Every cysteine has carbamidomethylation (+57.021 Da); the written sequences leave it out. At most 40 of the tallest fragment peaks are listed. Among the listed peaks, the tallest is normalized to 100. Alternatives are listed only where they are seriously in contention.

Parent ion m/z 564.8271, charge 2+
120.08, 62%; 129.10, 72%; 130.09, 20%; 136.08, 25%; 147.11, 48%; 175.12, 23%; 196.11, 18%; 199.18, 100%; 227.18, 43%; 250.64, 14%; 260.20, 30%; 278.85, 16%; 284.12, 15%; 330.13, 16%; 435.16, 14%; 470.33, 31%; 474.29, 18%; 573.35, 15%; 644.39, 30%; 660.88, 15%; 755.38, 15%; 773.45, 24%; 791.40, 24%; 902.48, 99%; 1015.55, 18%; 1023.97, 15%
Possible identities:
* ILEEAVDVLK (confidence 99%)
Modified residues: none
Calculated monoisotopic mass: 1127.6438 Da
Mass error: -3.7 ppm
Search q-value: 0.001
Protein: GRIP and coiled-coil domain-containing protein 2 (gcc-2, P34562)
Measured neutral mass: 1127.640 Da
Residues whose order the peaks leave open: A5-V6, D7-V8
Peak annotations:
129.10,y1-H2O
130.09,y1-NH3
147.11,y1
199.18,a2
227.18,b2
260.20,y2
330.13,internal EEA
474.29,y4
644.39,y6
773.45,y7
902.48,y8
1015.55,y9

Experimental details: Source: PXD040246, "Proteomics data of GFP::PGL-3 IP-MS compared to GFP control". The sample material stems from Caenorhabditis elegans. Digestion of the proteins employed trypsin. Acquisition: HCD on Orbitrap Exploris 480.